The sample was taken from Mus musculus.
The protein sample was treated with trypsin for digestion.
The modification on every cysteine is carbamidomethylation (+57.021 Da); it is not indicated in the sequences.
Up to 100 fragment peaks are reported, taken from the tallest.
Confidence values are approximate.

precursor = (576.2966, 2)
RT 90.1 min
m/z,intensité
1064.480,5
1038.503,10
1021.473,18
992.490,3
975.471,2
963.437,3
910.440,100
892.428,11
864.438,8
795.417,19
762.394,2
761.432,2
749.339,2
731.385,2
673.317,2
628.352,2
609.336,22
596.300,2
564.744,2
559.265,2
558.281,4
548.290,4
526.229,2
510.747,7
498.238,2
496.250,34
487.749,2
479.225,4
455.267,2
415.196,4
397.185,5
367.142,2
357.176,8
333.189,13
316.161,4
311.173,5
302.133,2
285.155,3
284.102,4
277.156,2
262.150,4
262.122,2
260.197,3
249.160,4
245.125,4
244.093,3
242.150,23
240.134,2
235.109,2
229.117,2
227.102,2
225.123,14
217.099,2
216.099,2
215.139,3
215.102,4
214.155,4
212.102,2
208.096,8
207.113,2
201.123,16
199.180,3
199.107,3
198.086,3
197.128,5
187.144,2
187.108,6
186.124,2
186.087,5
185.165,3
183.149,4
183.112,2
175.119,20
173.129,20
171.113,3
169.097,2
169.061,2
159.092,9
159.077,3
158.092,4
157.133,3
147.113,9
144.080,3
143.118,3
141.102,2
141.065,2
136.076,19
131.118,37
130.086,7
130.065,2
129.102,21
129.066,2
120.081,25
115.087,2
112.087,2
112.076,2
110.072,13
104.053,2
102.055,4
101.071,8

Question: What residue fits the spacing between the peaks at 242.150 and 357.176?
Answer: The peaks are 115.026 apart, matching serine (S) with formylation with residue mass 115.027.

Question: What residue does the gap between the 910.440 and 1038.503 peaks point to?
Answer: The spacing of 128.063 matches glutamine (Q), whose residue mass is 128.059.

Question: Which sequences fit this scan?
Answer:
1. LQS[Formyl]WLYASR, 90%

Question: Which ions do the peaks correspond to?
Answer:
910.440	y7
496.250	y4
242.150	b2
609.336	y5
175.119	y1
795.417	y6
136.076	imm. Y
1021.473	y8-NH3
225.123	b2-NH3
333.189	y3
892.428	y7-H2O
1038.503	y8
159.092	imm. W
357.176	b3
101.071	imm. Q
510.747	y8-H2O(2+)
397.185	S[Formyl]WL-H2O internal
316.161	y3-NH3
214.155	a2
245.125	y2-NH3
262.150	y2
479.225	y4-NH3
158.092	y1-NH3
249.160	LY-CO internal
415.196	S[Formyl]WL internal
244.093	QS[Formyl] internal
159.077	AS internal
112.087	imm. R-NH3
277.156	LY internal
216.099	QS[Formyl]-CO internal
235.109	YA internal
141.065	AS-H2O internal
207.113	YA-CO internal
526.229	b4-NH3